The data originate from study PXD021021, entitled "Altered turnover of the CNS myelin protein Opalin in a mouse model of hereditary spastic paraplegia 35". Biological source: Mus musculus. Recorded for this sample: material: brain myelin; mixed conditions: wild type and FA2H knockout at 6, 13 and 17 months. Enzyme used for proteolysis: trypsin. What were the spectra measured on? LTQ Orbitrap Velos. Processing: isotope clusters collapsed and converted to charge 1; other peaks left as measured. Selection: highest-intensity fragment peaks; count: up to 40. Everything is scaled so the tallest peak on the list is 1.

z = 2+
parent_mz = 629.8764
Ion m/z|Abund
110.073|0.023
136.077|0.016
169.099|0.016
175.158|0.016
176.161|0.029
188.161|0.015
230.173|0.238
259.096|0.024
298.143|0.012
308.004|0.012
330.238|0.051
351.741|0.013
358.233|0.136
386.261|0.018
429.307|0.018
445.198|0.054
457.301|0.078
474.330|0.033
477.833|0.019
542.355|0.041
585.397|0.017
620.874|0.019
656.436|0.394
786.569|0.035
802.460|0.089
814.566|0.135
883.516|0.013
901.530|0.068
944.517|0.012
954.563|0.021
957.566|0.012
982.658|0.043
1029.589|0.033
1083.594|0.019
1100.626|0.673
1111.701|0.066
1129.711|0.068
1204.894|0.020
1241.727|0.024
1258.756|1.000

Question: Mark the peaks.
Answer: {"445.198": "y4", "802.460": "y5", "901.530": "y6", "358.233": "b1", "457.301": "b2", "814.566": "b3", "982.658": "b5", "1111.701": "b6", "259.096": "y2-H2O", "883.516": "y6-H2O", "330.238": "a1", "429.307": "a2", "786.569": "a3", "620.874": "prec-H2O²⁺", "1258.756": "prec", "298.143": "internal-PAE", "230.173": "cleaved tag"}

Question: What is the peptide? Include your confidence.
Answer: (tmt)-QVK(tmt)PAEE (99%)

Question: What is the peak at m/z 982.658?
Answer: m/z 982.658 is labelled b5, which refers to the first 5 residues (QVKPA), charge 1+.